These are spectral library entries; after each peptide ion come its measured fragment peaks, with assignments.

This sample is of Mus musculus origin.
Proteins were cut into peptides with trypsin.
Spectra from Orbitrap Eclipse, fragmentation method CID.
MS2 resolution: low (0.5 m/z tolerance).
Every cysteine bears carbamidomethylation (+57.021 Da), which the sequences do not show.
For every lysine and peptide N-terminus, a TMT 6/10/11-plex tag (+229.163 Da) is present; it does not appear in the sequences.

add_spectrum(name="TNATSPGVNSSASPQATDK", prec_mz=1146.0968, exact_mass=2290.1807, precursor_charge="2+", Mz=np.array([376.4, 445.3, 473.3, 474.3, 516.3, 573.2, 592.4, 617.1, 618.2, 673.4, 674.4, 686.4, 687.4, 704.4, 705.3, 788.3, 858.4, 888.3, 889.4, 899.5, 917.3, 929.6, 957.3, 958.4, 972.5, 975.3, 976.3, 989.4, 990.4, 991.3, 1039.4, 1045.2, 1046.4, 1047.5, 1065.2, 1071.4, 1072.5, 1082.5, 1086.7, 1103.3, 1110.6, 1114.3, 1115.0, 1115.6, 1124.4, 1128.6, 1129.5, 1133.6, 1220.6, 1221.6, 1317.5, 1334.4, 1335.7, 1403.6, 1404.6, 1570.7, 1587.7, 1588.8, 1629.8, 1675.0, 1675.9, 1776.7, 1898.6, 1916.7]), int=np.array([24, 7, 15, 10, 10, 6, 7, 23, 6, 8, 10, 11, 9, 40, 10, 6, 6, 48, 27, 19, 6, 6, 13, 12, 8, 17, 18, 6, 8, 6, 7, 6, 7, 7, 7, 6, 10, 19, 6, 25, 11, 7, 7, 7, 17, 100, 32, 8, 10, 8, 17, 9, 20, 15, 28, 7, 17, 66, 8, 10, 13, 7, 6, 40]), annotation=["y1", "b2", "", "", "b3", "", "y3", "b4", "b4 isotope", "", "", "b5-H2O", "", "b5", "b5 isotope", "", "b7", "y6", "y6 isotope", "", "", "a8", "b8", "", "", "y7", "", "", "", "", "", "", "y8", "", "", "b9", "", "", "", "", "", "", "", "y9-H2O", "", "", "", "y9", "y10", "y10 isotope", "y11-NH3", "y11", "", "b13", "", "y14-NH3", "y14", "", "", "", "", "", "b18-NH3", ""])
Confidence in the match: very high

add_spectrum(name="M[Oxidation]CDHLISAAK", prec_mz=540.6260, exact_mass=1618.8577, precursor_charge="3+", Mz=np.array([230.2, 363.0, 376.3, 381.1, 381.7, 395.4, 419.8, 438.0, 447.3, 448.2, 452.0, 476.2, 481.7, 490.2, 494.2, 494.9, 496.2, 499.5, 502.9, 505.6, 506.9, 507.4, 508.6, 509.9, 510.6, 511.3, 513.5, 514.5, 516.3, 518.2, 519.6, 521.0, 523.2, 524.4, 525.2, 525.8, 528.8, 529.7, 532.0, 533.2, 534.8, 551.8, 552.7, 578.4, 579.1, 587.4, 588.7, 605.5, 606.7, 623.1, 632.1, 718.4, 719.4, 732.3, 733.0, 734.1, 789.3, 790.3, 831.3, 922.4, 923.5, 924.5, 925.5, 926.6]), int=np.array([4, 3, 13, 5, 4, 35, 5, 11, 16, 6, 65, 3, 5, 3, 4, 7, 3, 6, 8, 4, 3, 3, 100, 8, 4, 3, 7, 4, 2, 12, 73, 3, 4, 4, 3, 3, 6, 3, 58, 3, 13, 6, 4, 14, 5, 10, 3, 49, 7, 10, 3, 18, 13, 3, 3, 2, 4, 3, 2, 4, 4, 6, 5, 6]), annotation=["", "", "y1", "", "", "b4(2+)", "", "", "y2", "y2 isotope", "b5(2+)", "", "", "", "", "", "", "", "", "", "", "", "b6(2+)", "", "", "", "", "", "", "y3", "", "", "", "", "", "", "", "", "", "", "precursor-H2O(3+)", "", "", "b8-H2O(2+)", "", "b8(2+) or y4-H2O", "", "y4", "y4 isotope", "b9(2+)", "", "y5", "", "", "", "", "b4", "b4 isotope", "", "", "", "", "", ""])
Confidence in the match: very high

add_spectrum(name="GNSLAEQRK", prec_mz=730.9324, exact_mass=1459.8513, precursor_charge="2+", Mz=np.array([230.2, 287.3, 303.2, 373.2, 376.3, 401.2, 460.3, 487.2, 488.2, 504.4, 529.3, 530.7, 532.3, 543.4, 552.3, 573.2, 579.2, 587.8, 601.3, 642.4, 643.5, 644.9, 652.3, 653.6, 660.4, 661.5, 672.3, 692.0, 698.8, 700.9, 707.2, 708.3, 709.8, 713.6, 715.9, 722.2, 723.4, 772.4, 773.4, 789.3, 801.3, 802.2, 860.5, 929.4, 946.4, 973.4, 1043.5, 1057.5, 1060.5, 1068.5, 1085.6, 1086.5, 1103.6, 1174.5, 1231.5, 1285.5, 1286.7, 1288.6, 1289.6, 1302.6, 1303.6, 1304.7, 1305.6, 1306.6]), int=np.array([6, 1, 1, 1, 18, 2, 1, 1, 6, 1, 2, 2, 2, 7, 23, 3, 1, 1, 8, 2, 9, 6, 13, 11, 41, 3, 9, 6, 4, 14, 2, 4, 8, 17, 5, 100, 3, 2, 5, 3, 39, 3, 7, 4, 2, 4, 6, 1, 5, 2, 16, 2, 8, 2, 7, 3, 5, 4, 2, 13, 21, 8, 17, 16]), annotation=["", "", "", "a2", "y1", "b2", "a3", "", "b3", "", "", "", "y2", "", "", "a4", "", "", "b4", "", "", "", "", "", "y3", "y3 isotope", "b5", "", "", "", "", "", "", "", "", "precursor-H2O(2+)", "", "", "a6", "y4", "b6", "b6 isotope", "y5", "b7", "", "y6", "y7-NH3", "", "y7", "b8-NH3", "b8", "b8 isotope", "", "", "", "", "", "", "", "", "", "", "", ""])
Confidence in the match: very high

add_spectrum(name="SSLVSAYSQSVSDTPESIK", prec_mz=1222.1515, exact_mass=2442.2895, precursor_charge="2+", Mz=np.array([376.3, 489.3, 517.2, 576.4, 616.3, 685.4, 703.3, 756.4, 774.5, 802.5, 803.6, 831.3, 832.3, 859.5, 903.5, 904.6, 909.4, 937.4, 938.4, 1018.5, 1024.3, 1043.4, 1087.4, 1105.5, 1106.6, 1119.6, 1134.5, 1135.6, 1143.3, 1152.7, 1158.4, 1168.6, 1172.8, 1178.5, 1181.5, 1186.4, 1190.1, 1191.5, 1200.5, 1204.4, 1205.7, 1239.5, 1291.7, 1320.5, 1321.6, 1338.7, 1400.6, 1402.7, 1419.7, 1425.9, 1506.8, 1522.7, 1540.7, 1541.8, 1598.0, 1612.5, 1641.8, 1642.9, 1669.8, 1741.1, 1828.1, 1867.7, 1926.8, 1954.8]), int=np.array([23, 14, 17, 23, 33, 9, 20, 18, 32, 58, 13, 9, 7, 14, 100, 16, 8, 43, 6, 15, 16, 9, 8, 56, 9, 13, 17, 7, 11, 26, 11, 42, 8, 44, 15, 10, 58, 8, 25, 50, 7, 13, 28, 26, 10, 21, 8, 10, 8, 13, 41, 9, 88, 20, 10, 12, 34, 7, 27, 19, 39, 9, 9, 7]), annotation=["y1 or a2", "y2 or a3", "b3", "y3", "b4", "b5-H2O", "b5", "b6-H2O", "b6", "y5", "y5 isotope", "", "", "", "y6", "y6 isotope", "a7", "b7", "b7 isotope", "y7", "b8", "", "y8-H2O", "y8", "y8 isotope", "", "b9-H2O", "", "", "b9", "", "", "", "", "", "", "", "", "", "y9", "", "b10", "y10", "", "", "b11", "", "y11-NH3", "y11", "b12", "y12", "b13-H2O", "b13", "b13 isotope", "", "", "b14", "b14 isotope", "y13", "y14", "y15", "b16", "y16", "b17"])
Confidence in the match: very high